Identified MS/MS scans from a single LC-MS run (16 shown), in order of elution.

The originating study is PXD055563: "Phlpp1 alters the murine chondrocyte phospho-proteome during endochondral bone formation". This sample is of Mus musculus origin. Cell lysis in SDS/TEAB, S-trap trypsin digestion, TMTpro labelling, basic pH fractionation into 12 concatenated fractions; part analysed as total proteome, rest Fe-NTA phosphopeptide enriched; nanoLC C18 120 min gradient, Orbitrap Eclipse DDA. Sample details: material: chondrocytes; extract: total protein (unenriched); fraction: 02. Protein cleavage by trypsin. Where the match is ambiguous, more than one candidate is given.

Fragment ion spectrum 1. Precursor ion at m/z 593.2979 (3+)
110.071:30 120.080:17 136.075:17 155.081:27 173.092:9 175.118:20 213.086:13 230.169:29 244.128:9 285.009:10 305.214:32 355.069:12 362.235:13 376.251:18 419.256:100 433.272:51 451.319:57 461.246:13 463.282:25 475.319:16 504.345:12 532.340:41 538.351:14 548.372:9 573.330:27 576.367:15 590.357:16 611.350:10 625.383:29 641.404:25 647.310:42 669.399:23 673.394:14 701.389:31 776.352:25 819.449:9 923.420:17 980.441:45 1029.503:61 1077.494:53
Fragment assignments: [(175.118, "y1 +R"), (461.246, "y4 +QGT"), (647.310, "y6 +GE"), (776.352, "y7 +E"), (923.420, "y8 +F"), (980.441, "y9 +G"), (1077.494, "y10 +P"), (362.235, "b1 +(tmtpro)-G"), (419.256, "b2 +G"), (573.330, "b4 +PG"), (701.389, "b5 +Q"), (673.394, "a5"), (120.080, "F immonium"), (305.214, "cleaved tag")]
Sequence: (tmtpro)-GGPGQPGFEGEQGTR, 99%
Monoisotopic mass: 1776.8716 Da
Matched intensity: 43%
Protein: Collagen alpha-3(VI) chain (Col6a3, E9PWQ3)
Species: Mus musculus

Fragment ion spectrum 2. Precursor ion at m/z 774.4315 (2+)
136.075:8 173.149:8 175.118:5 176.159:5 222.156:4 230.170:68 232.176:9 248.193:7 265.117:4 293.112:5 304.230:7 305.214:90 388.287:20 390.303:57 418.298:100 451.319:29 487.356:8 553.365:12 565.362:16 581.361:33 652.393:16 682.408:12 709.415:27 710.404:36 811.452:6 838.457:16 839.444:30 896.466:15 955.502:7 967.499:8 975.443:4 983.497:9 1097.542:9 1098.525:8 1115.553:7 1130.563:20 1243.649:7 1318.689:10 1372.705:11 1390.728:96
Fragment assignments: [(451.319, "y1 +K(tmtpro)"), (565.362, "y2 +N"), (652.393, "y3 +S"), (709.415, "y4 +G"), (838.457, "y5 +E"), (967.499, "y6 +E"), (1130.563, "y7 +Y"), (418.298, "b1 +(tmtpro)-L"), (581.361, "b2 +Y"), (710.404, "b3 +E"), (839.444, "b4 +E"), (896.466, "b5 +G"), (983.497, "b6 +S"), (1097.542, "b7 +N"), (390.303, "a1"), (553.365, "a2"), (682.408, "a3"), (811.452, "a4"), (955.502, "a6"), (265.117, "internal-YE-CO"), (293.112, "internal-YE"), (136.075, "Y immonium"), (305.214, "cleaved tag")]
Sequence: (tmtpro)-LYEEGSNK(tmtpro), 99%
Monoisotopic mass: 1546.8488 Da
Matched intensity: 66%
Protein: Proteasome subunit alpha type-3 (Psma3, O70435)
Species: Mus musculus

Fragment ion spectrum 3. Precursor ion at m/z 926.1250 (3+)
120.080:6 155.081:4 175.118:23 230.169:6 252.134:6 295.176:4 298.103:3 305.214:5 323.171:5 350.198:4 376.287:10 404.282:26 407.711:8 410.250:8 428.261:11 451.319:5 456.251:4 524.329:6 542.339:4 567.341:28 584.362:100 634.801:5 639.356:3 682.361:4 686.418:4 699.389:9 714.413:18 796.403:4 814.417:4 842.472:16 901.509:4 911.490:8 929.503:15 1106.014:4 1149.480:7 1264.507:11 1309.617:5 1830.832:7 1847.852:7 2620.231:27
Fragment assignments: [(175.118, "y1 +R"), (584.362, "y5"), (699.389, "y6 +D"), (350.198, "y6²⁺"), (814.417, "y7 +D"), (407.711, "y7²⁺"), (634.801, "y13²⁺"), (1847.852, "y20"), (404.282, "b1 +(tmtpro)-V"), (567.341, "b2 +Y"), (714.413, "b3 +F"), (842.472, "b4 +Q"), (929.503, "b5 +S"), (682.361, "y6-NH3"), (796.403, "y7-H2O"), (1830.832, "y20-NH3"), (911.490, "b5-H2O"), (376.287, "a1"), (686.418, "a3"), (901.509, "a5"), (155.081, "internal-PG"), (252.134, "internal-PPG"), (323.171, "internal-PPGA"), (410.250, "internal-GPVR"), (120.080, "F immonium"), (305.214, "cleaved tag")]
Sequence: (tmtpro)-VYFQSPPGAAGEGPGGADDDGPVRR, 90%
Monoisotopic mass: 2775.3537 Da
Matched intensity: 78%
Protein: Protein phosphatase 1 regulatory subunit 14B (Ppp1r14b, Q62084)
Species: Mus musculus

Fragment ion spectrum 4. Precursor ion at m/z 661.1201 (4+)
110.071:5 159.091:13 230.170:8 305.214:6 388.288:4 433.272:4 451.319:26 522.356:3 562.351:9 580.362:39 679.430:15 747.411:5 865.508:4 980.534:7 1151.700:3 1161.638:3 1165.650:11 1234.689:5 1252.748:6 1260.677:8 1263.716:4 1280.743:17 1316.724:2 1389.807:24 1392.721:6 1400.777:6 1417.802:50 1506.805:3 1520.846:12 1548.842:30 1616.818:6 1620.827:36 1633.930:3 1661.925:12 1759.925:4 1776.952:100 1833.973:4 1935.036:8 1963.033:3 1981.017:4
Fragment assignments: [(451.319, "y1 +K(tmtpro)"), (580.362, "y2 +E"), (679.430, "y3 +V"), (865.508, "y4 +W"), (980.534, "y5 +D"), (1151.700, "b4"), (1280.743, "b5 +E"), (1417.802, "b6 +H"), (1548.842, "b7 +M"), (1661.925, "b8 +I"), (1776.952, "b9 +D"), (1963.033, "b10 +W"), (562.351, "y2-H2O"), (1263.716, "b5-NH3"), (1400.777, "b6-NH3"), (1759.925, "b9-NH3"), (1252.748, "a5"), (1389.807, "a6"), (1520.846, "a7"), (1633.930, "a8"), (1935.036, "a10"), (110.071, "H immonium"), (159.091, "W immonium"), (305.214, "cleaved tag")]
Sequence: (tmtpro)-RK(tmtpro)EEEHMIDWVEK(tmtpro), 99%
Monoisotopic mass: 2640.4515 Da
Matched intensity: 78%
Protein: ATP synthase peripheral stalk subunit b, mitochondrial (Atp5pb, Q9CQQ7)
Species: Mus musculus

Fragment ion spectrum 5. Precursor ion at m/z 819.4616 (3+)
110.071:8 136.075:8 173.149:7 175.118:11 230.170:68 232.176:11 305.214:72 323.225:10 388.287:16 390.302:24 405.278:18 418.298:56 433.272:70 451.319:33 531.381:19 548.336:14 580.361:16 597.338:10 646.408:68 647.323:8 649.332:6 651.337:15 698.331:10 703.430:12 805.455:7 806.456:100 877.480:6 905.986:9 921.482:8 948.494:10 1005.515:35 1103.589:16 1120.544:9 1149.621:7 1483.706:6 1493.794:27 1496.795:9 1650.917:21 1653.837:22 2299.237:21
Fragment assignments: [(451.319, "y1 +K(tmtpro)"), (580.361, "y2 +E"), (806.456, "y4 +PE"), (921.482, "y5 +D"), (877.480, "y10²⁺"), (905.986, "y11²⁺ +G"), (418.298, "b1 +(tmtpro)-L"), (531.381, "b2 +L"), (646.408, "b3 +D"), (703.430, "b4 +G"), (1103.589, "b8"), (1650.917, "b10 +K(tmtpro)D"), (390.302, "a1"), (548.336, "internal-DK(tmtpro)"), (948.494, "internal-PSTDK(tmtpro)D"), (305.214, "cleaved tag")]
Sequence: (tmtpro)-LLDGPSTDK(tmtpro)DPEEK(tmtpro), 99%
Monoisotopic mass: 2455.3628 Da
Matched intensity: 54%
Protein: Transcription elongation factor A protein 1 (Tcea1, P10711)
Species: Mus musculus

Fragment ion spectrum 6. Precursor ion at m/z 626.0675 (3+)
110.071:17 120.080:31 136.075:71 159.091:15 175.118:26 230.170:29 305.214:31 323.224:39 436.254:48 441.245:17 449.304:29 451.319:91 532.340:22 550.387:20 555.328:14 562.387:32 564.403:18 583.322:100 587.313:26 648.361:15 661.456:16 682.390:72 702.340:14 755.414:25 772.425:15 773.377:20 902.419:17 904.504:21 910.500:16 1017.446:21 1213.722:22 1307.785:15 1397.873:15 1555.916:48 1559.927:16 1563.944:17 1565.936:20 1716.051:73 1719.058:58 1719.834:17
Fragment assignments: [(451.319, "y1 +K(tmtpro)"), (550.387, "y2 +V"), (1213.722, "b8"), (772.425, "b4-NH3"), (305.214, "cleaved tag")]
Sequence: (tmtpro)-AQREPLLTLVK(tmtpro), 90%
Monoisotopic mass: 1875.1803 Da
Matched intensity: 15%
Protein: 26S proteasome non-ATPase regulatory subunit 2 (Psmd2, Q8VDM4)
Species: Mus musculus

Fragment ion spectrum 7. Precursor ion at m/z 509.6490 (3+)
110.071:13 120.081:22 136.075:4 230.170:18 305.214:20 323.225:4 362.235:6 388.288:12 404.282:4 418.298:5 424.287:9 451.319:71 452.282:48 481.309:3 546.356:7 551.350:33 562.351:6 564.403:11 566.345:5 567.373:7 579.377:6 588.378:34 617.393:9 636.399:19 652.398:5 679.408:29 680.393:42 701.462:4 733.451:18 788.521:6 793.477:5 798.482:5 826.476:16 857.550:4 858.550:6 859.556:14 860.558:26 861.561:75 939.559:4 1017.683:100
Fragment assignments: [(451.319, "y1 +K(tmtpro)"), (588.378, "y2 +H"), (701.462, "y3 +I"), (452.282, "b1 +(tmtpro)-F"), (551.350, "b2 +V"), (679.408, "b3 +Q"), (826.476, "b4 +F"), (939.559, "b5 +I"), (424.287, "a1"), (798.482, "a4"), (110.071, "H immonium"), (120.081, "F immonium"), (305.214, "cleaved tag")]
Sequence: (tmtpro)-FVQFIHK(tmtpro), 95%
Monoisotopic mass: 1525.9266 Da
Matched intensity: 42%
Protein: Integrator complex subunit 1 (Ints1, Q6P4S8)
Species: Mus musculus

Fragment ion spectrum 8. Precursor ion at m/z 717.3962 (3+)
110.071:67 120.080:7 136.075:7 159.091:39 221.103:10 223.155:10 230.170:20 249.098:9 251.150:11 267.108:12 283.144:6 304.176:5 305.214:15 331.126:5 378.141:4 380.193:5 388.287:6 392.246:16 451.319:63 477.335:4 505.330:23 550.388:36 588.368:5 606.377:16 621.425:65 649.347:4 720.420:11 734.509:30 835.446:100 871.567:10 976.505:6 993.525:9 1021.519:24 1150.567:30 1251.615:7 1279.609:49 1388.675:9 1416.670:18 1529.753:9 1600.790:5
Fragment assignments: [(451.319, "y1 +K(tmtpro)"), (550.388, "y2 +V"), (621.425, "y3 +A"), (734.509, "y4 +L"), (871.567, "y5 +H"), (392.246, "b1 +(tmtpro)-S"), (505.330, "b2 +L"), (606.377, "b3 +T"), (720.420, "b4 +N"), (835.446, "b5 +D"), (1021.519, "b6 +W"), (1150.567, "b7 +E"), (1279.609, "b8 +E"), (1416.670, "b9 +H"), (1529.753, "b10 +L"), (1600.790, "b11 +A"), (588.368, "b3-H2O"), (477.335, "a2"), (993.525, "a6"), (1251.615, "a8"), (1388.675, "a9"), (223.155, "internal-HL-CO"), (249.098, "internal-EH-H2O"), (251.150, "internal-HL"), (267.108, "internal-EH"), (331.126, "internal-TND"), (380.193, "internal-EHL"), (110.071, "H immonium"), (159.091, "W immonium"), (305.214, "cleaved tag")]
Sequence: (tmtpro)-SLTNDWEEHLAVK(tmtpro), 99%
Monoisotopic mass: 2149.1665 Da
Matched intensity: 90%
Protein: Heat shock protein HSP 90-alpha (Hsp90aa1, P07901)
Species: Mus musculus

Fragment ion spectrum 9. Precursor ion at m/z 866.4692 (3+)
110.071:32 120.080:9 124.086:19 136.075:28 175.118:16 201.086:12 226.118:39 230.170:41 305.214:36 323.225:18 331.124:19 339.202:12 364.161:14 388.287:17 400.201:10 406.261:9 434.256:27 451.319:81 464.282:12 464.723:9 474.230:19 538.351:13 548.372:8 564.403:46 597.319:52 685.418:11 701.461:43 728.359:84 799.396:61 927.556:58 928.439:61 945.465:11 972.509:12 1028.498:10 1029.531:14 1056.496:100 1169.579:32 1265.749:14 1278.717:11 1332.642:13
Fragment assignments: [(451.319, "y1 +K(tmtpro)"), (564.403, "y2 +L"), (701.461, "y3 +H"), (927.556, "y5 +PE"), (464.282, "y5²⁺"), (1265.749, "y8 +PQL"), (434.256, "b1 +(tmtpro)-E"), (597.319, "b2 +Y"), (728.359, "b3 +M"), (799.396, "b4 +A"), (928.439, "b5 +E"), (1056.496, "b6 +Q"), (1169.579, "b7 +I"), (1332.642, "b8 +Y"), (406.261, "a1"), (1028.498, "a6"), (201.086, "internal-AE"), (226.118, "internal-PQ"), (339.202, "internal-PQL"), (364.161, "internal-PEH"), (110.071, "H immonium"), (136.075, "Y immonium"), (305.214, "cleaved tag")]
Sequence: (tmtpro)-EYMAEQIYPQLPEHLK(tmtpro), 99%
Monoisotopic mass: 2596.3856 Da
Matched intensity: 77%
Protein: Squalene monooxygenase (Sqle, P52019)
Species: Mus musculus

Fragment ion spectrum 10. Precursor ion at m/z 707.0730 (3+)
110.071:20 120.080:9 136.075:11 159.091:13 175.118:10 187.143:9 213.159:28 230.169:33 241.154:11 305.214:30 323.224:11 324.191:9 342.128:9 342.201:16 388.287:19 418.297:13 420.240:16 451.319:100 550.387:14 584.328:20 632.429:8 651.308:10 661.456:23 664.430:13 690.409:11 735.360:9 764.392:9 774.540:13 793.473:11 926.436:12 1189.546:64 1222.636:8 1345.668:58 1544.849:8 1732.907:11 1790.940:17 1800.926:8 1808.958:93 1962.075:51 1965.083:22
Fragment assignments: [(451.319, "y1 +K(tmtpro)"), (661.456, "y3 +PI"), (774.540, "y4 +L"), (420.240, "b1 +(tmtpro)-D"), (735.360, "b3 +EW"), (1345.668, "b8"), (342.128, "internal-PED"), (159.091, "W immonium"), (305.214, "cleaved tag")]
Sequence: (tmtpro)-DEWLRPEDLPIK(tmtpro), 90%
Monoisotopic mass: 2118.1970 Da
Matched intensity: 31%
Protein: Serine--tRNA ligase, cytoplasmic (Sars1, P26638)
Species: Mus musculus

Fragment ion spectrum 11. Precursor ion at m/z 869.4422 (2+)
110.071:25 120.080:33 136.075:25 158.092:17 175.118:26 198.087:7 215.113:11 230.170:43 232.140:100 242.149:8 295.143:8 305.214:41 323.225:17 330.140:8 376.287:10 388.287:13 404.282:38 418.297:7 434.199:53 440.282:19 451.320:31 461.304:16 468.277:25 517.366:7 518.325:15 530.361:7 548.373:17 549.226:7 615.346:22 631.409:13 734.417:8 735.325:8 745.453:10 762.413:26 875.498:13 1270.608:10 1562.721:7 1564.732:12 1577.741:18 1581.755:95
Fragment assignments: [(175.118, "y1 +R"), (232.140, "y2 +G"), (434.199, "y4 +SD"), (549.226, "y5 +D"), (735.325, "y7 +SV"), (1270.608, "y11"), (468.277, "b1 +(tmtpro)-Y"), (615.346, "b2 +F"), (762.413, "b3 +F"), (875.498, "b4 +L"), (158.092, "y1-NH3"), (215.113, "y2-NH3"), (330.140, "y3-NH3"), (440.282, "a1"), (734.417, "a3"), (242.149, "internal-LQ"), (295.143, "internal-FF"), (120.080, "F immonium"), (136.075, "Y immonium"), (305.214, "cleaved tag")]
Sequence: (tmtpro)-YFFLQSVDSDGR, 99%
Monoisotopic mass: 1736.8694 Da
Matched intensity: 53%
Protein: Protein O-glucosyltransferase 3 (Poglut3, G5E897)
Species: Mus musculus

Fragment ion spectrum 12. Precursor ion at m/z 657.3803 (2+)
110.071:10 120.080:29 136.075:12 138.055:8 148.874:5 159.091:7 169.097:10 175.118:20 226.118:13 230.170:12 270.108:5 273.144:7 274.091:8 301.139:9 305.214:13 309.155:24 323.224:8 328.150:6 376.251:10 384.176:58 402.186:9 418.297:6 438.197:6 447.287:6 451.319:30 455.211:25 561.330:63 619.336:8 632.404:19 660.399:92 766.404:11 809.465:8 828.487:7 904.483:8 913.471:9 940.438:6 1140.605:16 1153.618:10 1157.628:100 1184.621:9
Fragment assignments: [(175.118, "y1 +R"), (809.465, "y6"), (376.251, "b1 +(tmtpro)-A"), (619.336, "b3 +EN"), (766.404, "b4 +F"), (913.471, "b5 +F"), (120.080, "F immonium"), (305.214, "cleaved tag")]
Sequence: (tmtpro)-AENFFILR, 90%
Monoisotopic mass: 1312.7464 Da
Matched intensity: 15%
Protein: Actin-related protein 2/3 complex subunit 4 (Arpc4, P59999)
Species: Mus musculus

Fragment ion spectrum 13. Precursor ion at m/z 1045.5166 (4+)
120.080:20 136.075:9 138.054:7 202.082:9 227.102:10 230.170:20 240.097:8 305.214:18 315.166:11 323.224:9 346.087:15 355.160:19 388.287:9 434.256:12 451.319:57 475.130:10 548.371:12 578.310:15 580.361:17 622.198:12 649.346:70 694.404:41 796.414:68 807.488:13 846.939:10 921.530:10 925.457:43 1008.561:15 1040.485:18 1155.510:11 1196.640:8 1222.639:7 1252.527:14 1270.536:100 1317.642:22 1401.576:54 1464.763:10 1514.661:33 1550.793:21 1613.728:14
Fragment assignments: [(451.319, "y1 +K(tmtpro)"), (580.361, "y2 +E"), (694.404, "y3 +N"), (807.488, "y4 +L"), (921.530, "y5 +N"), (1008.561, "y6 +S"), (1196.640, "y8 +ST"), (1550.793, "y11 +PEQ"), (434.256, "b1 +(tmtpro)-E"), (578.310, "b3 +GS"), (649.346, "b4 +A"), (796.414, "b5 +F"), (925.457, "b6 +E"), (1040.485, "b7 +D"), (1155.510, "b8 +D"), (1270.536, "b9 +D"), (1401.576, "b10 +M"), (1514.661, "b11 +L"), (1613.728, "b12 +V"), (1252.527, "b9-H2O"), (202.082, "internal-SN"), (227.102, "internal-EP"), (315.166, "internal-SNL"), (346.087, "internal-DDD"), (355.160, "internal-PEQ"), (475.130, "internal-EDDD"), (120.080, "F immonium"), (305.214, "cleaved tag")]
Sequence: (tmtpro)-EGSAFEDDDMLVSTSASNLLLEPEQSTSNLNEK(tmtpro), 99%
Monoisotopic mass: 4178.0346 Da
Matched intensity: 85%
Protein: Double-strand-break repair protein rad21 homolog (Rad21, Q61550)
Species: Mus musculus

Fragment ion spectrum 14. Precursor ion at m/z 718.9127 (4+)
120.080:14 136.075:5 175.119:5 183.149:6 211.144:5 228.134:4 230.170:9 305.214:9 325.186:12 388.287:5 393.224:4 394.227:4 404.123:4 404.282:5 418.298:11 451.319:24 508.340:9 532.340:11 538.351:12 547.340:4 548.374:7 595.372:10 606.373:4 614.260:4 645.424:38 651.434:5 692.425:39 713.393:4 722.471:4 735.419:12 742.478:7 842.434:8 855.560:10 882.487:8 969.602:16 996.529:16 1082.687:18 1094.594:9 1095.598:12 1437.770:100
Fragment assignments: [(451.319, "y1 +K(tmtpro)"), (508.340, "y2 +G"), (595.372, "y3 +S"), (692.425, "y4 +P"), (418.298, "b1 +(tmtpro)-L"), (532.340, "b2 +N"), (645.424, "b3 +L"), (742.478, "b4 +P"), (855.560, "b5 +I"), (969.602, "b6 +N"), (1082.687, "b7 +I"), (325.186, "internal-NLP"), (404.123, "internal-C(cam)EN"), (614.260, "internal-PLC(cam)EN"), (305.214, "cleaved tag")]
Sequence: (tmtpro)-LNLPINIIGLAPLC(cam)ENMPSGK(tmtpro), 99%
Monoisotopic mass: 2871.6211 Da
Matched intensity: 45%
Protein: Cytosol aminopeptidase (Lap3, Q9CPY7)
Species: Mus musculus

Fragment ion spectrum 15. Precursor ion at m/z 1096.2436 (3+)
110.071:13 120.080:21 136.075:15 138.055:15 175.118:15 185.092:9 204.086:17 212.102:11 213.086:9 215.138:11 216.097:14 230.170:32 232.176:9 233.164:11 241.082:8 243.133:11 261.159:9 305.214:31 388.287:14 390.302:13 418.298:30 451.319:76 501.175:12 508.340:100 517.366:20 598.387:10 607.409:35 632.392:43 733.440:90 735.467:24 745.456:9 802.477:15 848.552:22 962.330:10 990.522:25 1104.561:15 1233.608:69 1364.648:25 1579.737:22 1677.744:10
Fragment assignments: [(451.319, "y1 +K(tmtpro)"), (508.340, "y2 +G"), (607.409, "y3 +V"), (735.467, "y4 +Q"), (848.552, "y5 +I"), (418.298, "b1 +(tmtpro)-I"), (517.366, "b2 +V"), (632.392, "b3 +D"), (733.440, "b4 +T"), (990.522, "b6 +PC(cam)"), (1104.561, "b7 +N"), (1233.608, "b8 +E"), (1364.648, "b9 +M"), (1579.737, "b11 +NT"), (1677.744, "b12-NH3"), (390.302, "a1"), (215.138, "internal-LE-CO"), (216.097, "internal-NT"), (233.164, "internal-IF-CO"), (243.133, "internal-LE"), (261.159, "internal-IF"), (501.175, "internal-PC(cam)NE"), (120.080, "F immonium"), (305.214, "cleaved tag")]
Sequence: (tmtpro)-IVDTPC(cam)NEMNTDIFLEEIIQVGK(tmtpro), 99%
Monoisotopic mass: 3285.7122 Da
Matched intensity: 78%
Protein: Probable aminopeptidase NPEPL1 (Npepl1, Q6NSR8)
Species: Mus musculus

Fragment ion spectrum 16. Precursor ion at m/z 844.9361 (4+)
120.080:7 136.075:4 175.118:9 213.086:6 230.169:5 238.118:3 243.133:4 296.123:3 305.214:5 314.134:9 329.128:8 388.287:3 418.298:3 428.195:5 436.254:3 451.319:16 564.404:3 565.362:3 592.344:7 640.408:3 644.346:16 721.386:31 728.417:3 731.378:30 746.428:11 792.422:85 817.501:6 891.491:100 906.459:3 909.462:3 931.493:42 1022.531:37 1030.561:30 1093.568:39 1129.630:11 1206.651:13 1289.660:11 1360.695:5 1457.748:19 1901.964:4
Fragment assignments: [(175.118, "y1 +R"), (644.346, "y6"), (731.378, "y7 +S"), (931.493, "y9 +SL"), (1030.561, "y10 +V"), (1129.630, "y11 +V"), (1289.660, "y12 +C(cam)"), (1360.695, "y13 +A"), (1457.748, "y14 +P"), (436.254, "b1 +(tmtpro)-M"), (592.344, "b3 +GV"), (721.386, "b4 +E"), (792.422, "b5 +A"), (891.491, "b6 +V"), (1022.531, "b7 +M"), (1093.568, "b8 +A"), (1206.651, "b9 +L"), (1901.964, "b16-H2O"), (213.086, "internal-PD"), (243.133, "internal-LE"), (296.123, "internal-TPD-H2O"), (314.134, "internal-TPD"), (329.128, "internal-PAC(cam)"), (428.195, "internal-PAC(cam)V"), (305.214, "cleaved tag")]
Sequence: (tmtpro)-MGVEAVMALLEGTPDTPAC(cam)VVSLSGNQAVR, 99%
Monoisotopic mass: 3375.7161 Da
Matched intensity: 88%
Protein: ATP-dependent 6-phosphofructokinase, muscle type (Pfkm, P47857)
Species: Mus musculus